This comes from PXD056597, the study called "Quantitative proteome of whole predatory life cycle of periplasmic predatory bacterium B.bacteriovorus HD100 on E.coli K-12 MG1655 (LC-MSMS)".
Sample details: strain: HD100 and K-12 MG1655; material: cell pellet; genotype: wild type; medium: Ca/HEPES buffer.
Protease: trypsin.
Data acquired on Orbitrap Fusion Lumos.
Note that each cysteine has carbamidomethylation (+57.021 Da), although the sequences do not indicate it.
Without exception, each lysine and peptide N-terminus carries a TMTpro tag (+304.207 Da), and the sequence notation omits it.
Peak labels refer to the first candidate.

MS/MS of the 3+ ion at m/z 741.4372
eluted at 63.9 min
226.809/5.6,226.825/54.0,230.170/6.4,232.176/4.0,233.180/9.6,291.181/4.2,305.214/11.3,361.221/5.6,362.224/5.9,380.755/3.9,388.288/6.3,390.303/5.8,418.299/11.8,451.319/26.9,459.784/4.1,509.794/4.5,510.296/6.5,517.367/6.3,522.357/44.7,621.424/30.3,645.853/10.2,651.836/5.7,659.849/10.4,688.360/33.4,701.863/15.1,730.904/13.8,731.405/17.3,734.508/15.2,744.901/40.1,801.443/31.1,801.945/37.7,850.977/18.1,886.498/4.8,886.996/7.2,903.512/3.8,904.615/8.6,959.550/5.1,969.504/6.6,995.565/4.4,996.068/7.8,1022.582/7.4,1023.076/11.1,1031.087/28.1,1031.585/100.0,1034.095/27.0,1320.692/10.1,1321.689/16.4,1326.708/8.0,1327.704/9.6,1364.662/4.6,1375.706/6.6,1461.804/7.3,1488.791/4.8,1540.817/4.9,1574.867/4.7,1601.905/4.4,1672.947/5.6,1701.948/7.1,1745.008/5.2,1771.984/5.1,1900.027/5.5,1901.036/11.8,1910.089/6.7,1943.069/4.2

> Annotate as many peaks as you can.
451.319 y1, 522.357 y2, 621.424 y3, 734.508 y4, 904.615 y6, 418.299 b1, 517.367 b2, 380.755 b4^2, 509.794 b6^2, 659.849 b9^2, 1375.706 b10, 688.360 b10^2, 1488.791 b11, 744.901 b11^2, 801.443 b12^2, 850.977 b13^2, 1771.984 b14, 886.498 b14^2, 390.303 a1, 305.214 intact tag, 801.945 b12^2 13C, 886.996 b14^2 13C

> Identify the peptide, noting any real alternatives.
1. LVSREEGNEGILVAK [confident, 99%]